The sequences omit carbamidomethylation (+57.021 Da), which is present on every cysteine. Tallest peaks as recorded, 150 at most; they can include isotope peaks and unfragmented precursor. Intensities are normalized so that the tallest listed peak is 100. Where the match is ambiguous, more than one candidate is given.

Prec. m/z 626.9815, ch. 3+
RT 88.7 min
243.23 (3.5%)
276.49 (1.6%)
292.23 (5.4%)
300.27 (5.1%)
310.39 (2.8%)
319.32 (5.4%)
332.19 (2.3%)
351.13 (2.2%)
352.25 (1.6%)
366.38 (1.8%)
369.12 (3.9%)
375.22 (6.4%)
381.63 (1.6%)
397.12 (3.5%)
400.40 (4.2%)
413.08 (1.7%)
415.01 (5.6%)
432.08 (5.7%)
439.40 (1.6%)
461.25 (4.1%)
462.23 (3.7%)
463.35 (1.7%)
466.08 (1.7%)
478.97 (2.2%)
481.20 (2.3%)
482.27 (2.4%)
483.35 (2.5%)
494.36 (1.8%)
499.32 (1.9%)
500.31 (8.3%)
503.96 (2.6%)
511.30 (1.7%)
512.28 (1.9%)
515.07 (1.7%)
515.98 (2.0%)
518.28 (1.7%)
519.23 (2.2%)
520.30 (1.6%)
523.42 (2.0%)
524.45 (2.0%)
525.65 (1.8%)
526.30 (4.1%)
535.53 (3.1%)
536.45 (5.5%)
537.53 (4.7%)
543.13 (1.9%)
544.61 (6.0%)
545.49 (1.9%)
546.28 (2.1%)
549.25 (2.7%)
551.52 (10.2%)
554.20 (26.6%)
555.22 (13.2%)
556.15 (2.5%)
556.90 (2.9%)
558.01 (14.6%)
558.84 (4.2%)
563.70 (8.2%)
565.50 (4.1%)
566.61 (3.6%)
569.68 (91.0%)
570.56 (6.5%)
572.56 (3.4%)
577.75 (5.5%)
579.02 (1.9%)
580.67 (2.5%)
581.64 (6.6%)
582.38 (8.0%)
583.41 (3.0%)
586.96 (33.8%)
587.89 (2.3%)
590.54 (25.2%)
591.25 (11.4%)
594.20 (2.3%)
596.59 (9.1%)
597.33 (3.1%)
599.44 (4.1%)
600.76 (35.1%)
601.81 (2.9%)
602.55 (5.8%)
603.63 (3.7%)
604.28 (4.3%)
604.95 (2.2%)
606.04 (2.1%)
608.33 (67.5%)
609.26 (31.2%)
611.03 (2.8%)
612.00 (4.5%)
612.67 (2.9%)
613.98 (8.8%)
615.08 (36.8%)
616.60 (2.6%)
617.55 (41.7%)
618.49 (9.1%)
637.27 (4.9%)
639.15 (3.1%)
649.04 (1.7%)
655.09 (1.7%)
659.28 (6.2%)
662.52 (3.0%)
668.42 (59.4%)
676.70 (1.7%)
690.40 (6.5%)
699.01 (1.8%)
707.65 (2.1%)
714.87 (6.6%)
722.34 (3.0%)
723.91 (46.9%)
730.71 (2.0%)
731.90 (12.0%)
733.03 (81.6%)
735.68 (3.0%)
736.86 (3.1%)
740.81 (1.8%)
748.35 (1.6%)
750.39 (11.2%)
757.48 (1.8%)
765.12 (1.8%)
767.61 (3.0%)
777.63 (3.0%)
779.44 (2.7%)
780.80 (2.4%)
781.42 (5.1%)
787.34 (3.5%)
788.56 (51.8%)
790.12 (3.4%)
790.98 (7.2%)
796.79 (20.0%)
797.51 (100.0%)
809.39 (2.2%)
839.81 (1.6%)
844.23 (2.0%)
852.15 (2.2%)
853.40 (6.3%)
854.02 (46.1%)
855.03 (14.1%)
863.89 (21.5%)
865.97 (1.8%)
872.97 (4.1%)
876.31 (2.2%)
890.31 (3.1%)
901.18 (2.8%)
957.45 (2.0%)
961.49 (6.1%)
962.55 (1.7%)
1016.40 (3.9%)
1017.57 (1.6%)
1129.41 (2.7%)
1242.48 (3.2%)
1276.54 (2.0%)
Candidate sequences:
- GDLEEYGHDLLHTVFK(+6), probability 99%
PTMs: a heavy SILAC label on K16; Chemical formula: C79[13C]6H125N21O27; Error: -1.5 ppm; Share of listed intensity explained: 45%; Source protein: Nicotinamide phosphoribosyltransferase (Nampt, Q99KQ4); Protein positions: 448-463; Organism: Mus musculus; Order not fixed by the main ion series: G7-D9, T13-V14
Fragment ions: 300.27 is y2, 500.31 is y4, 569.68 is y14+++, 586.96 is y10++, 608.33 is y15+++, 668.42 is y11++, 731.90 is b13-H2O++, 733.03 is y12++, 750.39 is y6, 788.56 is y13-H2O++, 797.51 is y13++, 854.02 is y14++, 863.89 is b15++, 1016.40 is b9, 1017.57 is b9 M+1, 1129.41 is b10, 1242.48 is b11

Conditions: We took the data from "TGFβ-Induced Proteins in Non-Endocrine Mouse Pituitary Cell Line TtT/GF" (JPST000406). Organism(s): Mus musculus. The sample: strain: TtT/GF; material: cultured cells; silac mix: vehicle (light) and TGFβ (heavy); fraction: fraction 5. The proteins were cleaved with trypsin. The instrument in this experiment was LTQ Orbitrap. The fragment scans are low resolution (about ±0.5 m/z).